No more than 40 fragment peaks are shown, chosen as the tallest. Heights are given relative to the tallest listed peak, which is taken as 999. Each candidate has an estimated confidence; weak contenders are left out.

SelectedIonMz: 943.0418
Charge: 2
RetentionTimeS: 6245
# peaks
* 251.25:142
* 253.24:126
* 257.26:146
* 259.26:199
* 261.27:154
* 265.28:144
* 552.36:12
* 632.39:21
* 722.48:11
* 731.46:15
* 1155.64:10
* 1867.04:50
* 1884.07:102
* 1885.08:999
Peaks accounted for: 1885.08 = precursor; 632.39 = b3; 731.46 = b4; 552.36 = y2; 722.48 = y4
Peptide call: (+304.21)-DIVVTSEDGITK(+304.21)
Confidence: probable, 90%
Mods: a TMTpro tag on the N-terminus and a TMTpro tag on K12
Formula: C70[13C]14H143N15[15N]4O28
Calculated monoisotopic mass: 1884.0701 Da
Mass error: -0.6 ppm
Cleavages seen: 4 of 11
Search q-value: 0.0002
Precursor neutral mass: 1884.069 Da

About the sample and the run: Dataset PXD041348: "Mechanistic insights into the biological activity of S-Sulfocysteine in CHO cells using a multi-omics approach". The sample under study is from Cricetulus griseus. Peptides were generated by digestion with trypsin. Mass spectrometer used: timsTOF Pro.